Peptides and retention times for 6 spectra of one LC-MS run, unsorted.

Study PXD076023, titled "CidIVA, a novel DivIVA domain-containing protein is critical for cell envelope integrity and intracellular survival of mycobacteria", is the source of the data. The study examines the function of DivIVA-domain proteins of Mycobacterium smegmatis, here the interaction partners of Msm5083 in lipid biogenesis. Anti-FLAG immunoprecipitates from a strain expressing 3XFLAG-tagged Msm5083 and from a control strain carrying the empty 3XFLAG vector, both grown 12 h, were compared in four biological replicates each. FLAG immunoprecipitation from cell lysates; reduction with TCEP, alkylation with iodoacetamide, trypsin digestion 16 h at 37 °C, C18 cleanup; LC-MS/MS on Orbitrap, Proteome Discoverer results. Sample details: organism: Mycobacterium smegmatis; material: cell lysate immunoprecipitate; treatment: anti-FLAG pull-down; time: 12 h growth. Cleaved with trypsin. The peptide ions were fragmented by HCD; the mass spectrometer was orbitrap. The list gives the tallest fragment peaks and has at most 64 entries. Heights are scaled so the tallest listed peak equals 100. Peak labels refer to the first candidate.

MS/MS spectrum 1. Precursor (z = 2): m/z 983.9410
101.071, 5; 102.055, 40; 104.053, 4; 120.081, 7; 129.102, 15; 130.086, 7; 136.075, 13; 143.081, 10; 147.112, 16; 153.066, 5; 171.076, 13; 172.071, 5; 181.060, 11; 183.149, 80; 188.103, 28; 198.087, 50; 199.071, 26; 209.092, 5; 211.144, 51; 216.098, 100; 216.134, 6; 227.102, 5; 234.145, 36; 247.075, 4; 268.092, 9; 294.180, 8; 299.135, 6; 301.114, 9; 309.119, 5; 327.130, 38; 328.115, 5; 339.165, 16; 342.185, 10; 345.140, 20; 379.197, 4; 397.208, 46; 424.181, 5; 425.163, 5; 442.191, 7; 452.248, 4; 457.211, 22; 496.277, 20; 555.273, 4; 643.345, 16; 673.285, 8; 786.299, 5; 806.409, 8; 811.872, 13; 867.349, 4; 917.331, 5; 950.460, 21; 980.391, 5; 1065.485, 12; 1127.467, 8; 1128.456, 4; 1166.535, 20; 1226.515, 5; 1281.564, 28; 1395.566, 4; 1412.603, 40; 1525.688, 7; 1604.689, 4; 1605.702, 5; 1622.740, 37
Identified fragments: imm(M) at 104.053 | imm(F) at 120.081 | y1-H2O at 129.102 | y1-NH3 at 130.086 | imm(Y) at 136.075 | y1 at 147.112 | internal PI-CO at 183.149 | a2 at 188.103 | b2-H2O at 198.087 | b2-NH3 at 199.071 | internal PI at 211.144 | b2 at 216.098 | y2-H2O at 216.134 | internal Q[+0.9840]P at 227.102 | y2 at 234.145 | internal MD at 247.075 | b3-H2O at 327.130 | b3-NH3 at 328.115 | internal PIM at 342.185 | b3 at 345.140 | y3-H2O at 379.197 | y3 at 397.208 | b4-H2O at 424.181 | b4-NH3 at 425.163 | b4 at 442.191 | internal PIMD at 457.211 | y4 at 496.277 | b5 at 555.273 | y5 at 643.345 | internal PIMDTD at 673.285 | y6 at 806.409 | y14++ at 811.872 | y8 at 950.460 | y9 at 1065.485 | y10 at 1166.535 | y11 at 1281.564 | y12-NH3 at 1395.566 | y12 at 1412.603 | y13 at 1525.688 | y14-NH3 at 1605.702 | y14 at 1622.740
Assignment: NTQ[+0.9840]PIMDTDGSYFVYSK
How sure: 0.99
Retention time: 78.1 min

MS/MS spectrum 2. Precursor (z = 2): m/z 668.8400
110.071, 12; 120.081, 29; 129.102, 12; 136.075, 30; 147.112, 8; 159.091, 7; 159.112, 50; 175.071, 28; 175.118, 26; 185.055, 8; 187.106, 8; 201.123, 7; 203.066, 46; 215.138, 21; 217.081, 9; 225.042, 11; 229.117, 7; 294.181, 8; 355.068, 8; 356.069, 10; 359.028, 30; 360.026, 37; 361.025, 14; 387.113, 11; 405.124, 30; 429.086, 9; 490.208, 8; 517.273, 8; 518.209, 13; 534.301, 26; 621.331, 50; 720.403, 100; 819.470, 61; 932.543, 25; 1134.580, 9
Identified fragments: imm(Y) at 136.075 | internal VS-CO at 159.112 | a2 at 175.071 | y1 at 175.118 | b2-H2O at 185.055 | internal VS at 187.106 | internal DL-CO at 201.123 | b2 at 203.066 | internal DL at 229.117 | b4-H2O at 387.113 | b4 at 405.124 | y4-NH3 at 517.273 | b5 at 518.209 | y4 at 534.301 | y5 at 621.331 | y6 at 720.403 | y7 at 819.470 | y8 at 932.543
Assignment: DSSDLVVSPYVR
How sure: 0.99
Retention time: 66.8 min

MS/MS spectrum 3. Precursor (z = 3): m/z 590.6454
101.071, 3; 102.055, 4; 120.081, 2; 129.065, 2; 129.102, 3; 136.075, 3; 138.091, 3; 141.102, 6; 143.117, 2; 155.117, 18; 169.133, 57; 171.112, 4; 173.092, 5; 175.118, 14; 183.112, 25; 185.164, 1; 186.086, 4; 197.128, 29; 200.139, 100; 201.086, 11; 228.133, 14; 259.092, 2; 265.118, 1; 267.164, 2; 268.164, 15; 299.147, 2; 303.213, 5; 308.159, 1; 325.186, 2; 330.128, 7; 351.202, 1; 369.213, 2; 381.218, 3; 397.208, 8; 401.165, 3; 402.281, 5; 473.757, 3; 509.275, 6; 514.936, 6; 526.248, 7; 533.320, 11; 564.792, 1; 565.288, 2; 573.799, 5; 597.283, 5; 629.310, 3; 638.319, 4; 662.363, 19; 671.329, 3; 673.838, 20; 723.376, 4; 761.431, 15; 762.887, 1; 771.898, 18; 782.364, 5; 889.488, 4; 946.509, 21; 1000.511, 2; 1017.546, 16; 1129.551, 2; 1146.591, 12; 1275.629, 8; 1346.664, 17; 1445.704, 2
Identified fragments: imm(Q) at 101.071 | imm(E) at 102.055 | internal AG at 129.065 | internal VA-CO at 143.117 | internal PV-CO at 169.133 | internal VA at 171.112 | internal AE-CO at 173.092 | y1 at 175.118 | internal GQ at 186.086 | internal PV at 197.128 | a2 at 200.139 | internal AE at 201.086 | b2 at 228.133 | internal EQ[+0.9840] at 259.092 | y4++ at 267.164 | internal PVA at 268.164 | y2 at 303.213 | b3-NH3 at 308.159 | b3 at 325.186 | internal AEQ[+0.9840] at 330.128 | y6++ at 381.218 | internal PVAE at 397.208 | internal AEQ[+0.9840]A at 401.165 | y3 at 402.281 | y8++ at 473.757 | y9++ at 509.275 | y14+++ at 514.936 | internal PVAEQ[+0.9840] at 526.248 | y4 at 533.320 | y10-H2O++ at 564.792 | y10-NH3++ at 565.288 | y10++ at 573.799 | internal PVAEQ[+0.9840]A at 597.283 | y11-H2O++ at 629.310 | y11++ at 638.319 | y5 at 662.363 | y12++ at 673.838 | y13++ at 723.376 | y6 at 761.431 | y14-H2O++ at 762.887 | y14++ at 771.898 | y7 at 889.488 | y8 at 946.509 | y9-NH3 at 1000.511 | y9 at 1017.546 | y10 at 1146.591 | y11 at 1275.629 | y12 at 1346.664
Assignment: NLPVAEQ[+0.9840]AGQVEMVKR
How sure: 0.99
Retention time: 52.3 min

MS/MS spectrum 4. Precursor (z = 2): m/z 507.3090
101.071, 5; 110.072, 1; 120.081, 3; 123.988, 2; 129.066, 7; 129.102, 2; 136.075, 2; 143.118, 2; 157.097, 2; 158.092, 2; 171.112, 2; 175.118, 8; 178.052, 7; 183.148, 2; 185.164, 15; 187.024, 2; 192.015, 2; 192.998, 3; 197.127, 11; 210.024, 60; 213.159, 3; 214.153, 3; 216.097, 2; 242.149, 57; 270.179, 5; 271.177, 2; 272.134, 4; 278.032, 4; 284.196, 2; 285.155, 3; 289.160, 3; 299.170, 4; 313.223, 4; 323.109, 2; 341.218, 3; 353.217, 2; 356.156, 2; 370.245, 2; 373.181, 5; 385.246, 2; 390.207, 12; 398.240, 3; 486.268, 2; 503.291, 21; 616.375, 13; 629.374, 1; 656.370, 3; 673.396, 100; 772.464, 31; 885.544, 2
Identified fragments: a2 at 101.071 | b2 at 129.066 | internal VG-CO at 129.102 | internal GI-CO at 143.118 | internal VG at 157.097 | y1-NH3 at 158.092 | internal GI at 171.112 | y1 at 175.118 | internal LV-CO at 185.164 | internal LV at 213.159 | a3 at 214.153 | internal TN at 216.097 | b3 at 242.149 | internal LVG at 270.179 | y2-NH3 at 272.134 | internal ALV at 284.196 | y2 at 289.160 | a4 at 313.223 | b4 at 341.218 | a5 at 370.245 | y3-NH3 at 373.181 | internal GIIT at 385.246 | y3 at 390.207 | b5 at 398.240 | y4-NH3 at 486.268 | y4 at 503.291 | y5 at 616.375 | y6-NH3 at 656.370 | y6 at 673.396 | y7 at 772.464 | y8 at 885.544
Assignment: GALVGIITNR
How sure: 0.99
Retention time: 56.1 min

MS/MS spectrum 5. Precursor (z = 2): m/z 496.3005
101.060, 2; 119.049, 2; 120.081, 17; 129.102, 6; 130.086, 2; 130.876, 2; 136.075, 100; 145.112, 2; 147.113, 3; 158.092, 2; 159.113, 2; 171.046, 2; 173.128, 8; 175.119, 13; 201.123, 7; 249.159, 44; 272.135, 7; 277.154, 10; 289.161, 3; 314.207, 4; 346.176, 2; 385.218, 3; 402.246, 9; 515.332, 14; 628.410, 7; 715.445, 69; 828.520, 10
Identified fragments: imm(Y) at 136.075 | y1-NH3 at 158.092 | internal LS-CO at 173.128 | y1 at 175.119 | internal LS at 201.123 | a2 at 249.159 | y2-NH3 at 272.135 | b2 at 277.154 | y2 at 289.161 | internal LSL at 314.207 | b3-H2O at 346.176 | y3-NH3 at 385.218 | y3 at 402.246 | y4 at 515.332 | y5 at 628.410 | y6 at 715.445 | y7 at 828.520
Assignment: YLSLILNR
How sure: 0.99
Retention time: 68.4 min

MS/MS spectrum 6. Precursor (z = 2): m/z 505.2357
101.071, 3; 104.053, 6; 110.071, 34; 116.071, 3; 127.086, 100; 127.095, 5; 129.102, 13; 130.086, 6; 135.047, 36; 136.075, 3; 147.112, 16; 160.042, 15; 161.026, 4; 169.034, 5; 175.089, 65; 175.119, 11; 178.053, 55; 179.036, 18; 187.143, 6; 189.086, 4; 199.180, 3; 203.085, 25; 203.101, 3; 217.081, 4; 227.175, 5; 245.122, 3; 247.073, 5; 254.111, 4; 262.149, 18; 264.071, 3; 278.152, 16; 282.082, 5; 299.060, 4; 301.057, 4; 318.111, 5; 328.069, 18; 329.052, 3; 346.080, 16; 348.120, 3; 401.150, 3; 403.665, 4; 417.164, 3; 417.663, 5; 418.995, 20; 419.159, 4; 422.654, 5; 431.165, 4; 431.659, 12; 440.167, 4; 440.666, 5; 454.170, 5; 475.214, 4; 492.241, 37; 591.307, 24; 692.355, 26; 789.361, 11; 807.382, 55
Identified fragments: imm(M) at 104.053 | a2 at 175.089 | y1 at 175.119 | b2 at 203.085 | y2-NH3 at 245.122 | y2 at 262.149 | b3 at 318.111 | internal MDT at 348.120 | b4-H2O at 401.150 | b4 at 419.159 | y4-NH3 at 475.214 | y4 at 492.241 | y5 at 591.307 | y6 at 692.355 | y7 at 807.382
Assignment: AMDTVTESR
How sure: 0.99
Retention time: 17.0 min